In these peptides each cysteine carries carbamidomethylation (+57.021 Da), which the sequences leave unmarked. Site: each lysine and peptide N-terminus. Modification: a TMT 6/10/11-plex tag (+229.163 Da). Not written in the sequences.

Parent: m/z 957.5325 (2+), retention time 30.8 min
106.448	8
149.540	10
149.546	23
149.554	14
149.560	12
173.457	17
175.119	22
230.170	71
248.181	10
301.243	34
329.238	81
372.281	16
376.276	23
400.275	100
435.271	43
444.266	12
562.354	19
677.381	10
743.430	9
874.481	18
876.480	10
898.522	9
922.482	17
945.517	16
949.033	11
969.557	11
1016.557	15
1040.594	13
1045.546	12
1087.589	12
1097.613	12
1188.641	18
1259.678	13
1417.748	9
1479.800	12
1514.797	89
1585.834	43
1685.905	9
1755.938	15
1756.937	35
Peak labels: 175.119 y1, 230.170 tag ion, 301.243 a1, 329.238 b1, 372.281 a2, 400.275 b2, 435.271 y3, 874.481 y8, 898.522 b8, 945.517 y9, 969.557 b9, 1016.557 y10, 1040.594 b10, 1087.589 y11, 1097.613 b11, 1188.641 y12, 1259.678 y13, 1417.748 y15, 1479.800 b15, 1514.797 y16, 1585.834 y17
Assignment: VAPGTATAAAGPVADLFR [99%]
Calculated monoisotopic mass: 1913.0574 Da | Mass error: -3.6 ppm | Cleavages seen: 12 of 17 | From protein: RalBP1-associated Eps domain-containing protein 2 (REPS2, Q8NFH8) | Position in protein: 63-80 | Organism: Homo sapiens | Stretches of unproven order: G4-T5, P12-D15, L16-F17

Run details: The sample comes from Homo sapiens. Conditions of this sample: material: sperm from semen; clinical group: normal. Protease: trypsin. Measured on Orbitrap Fusion (HCD).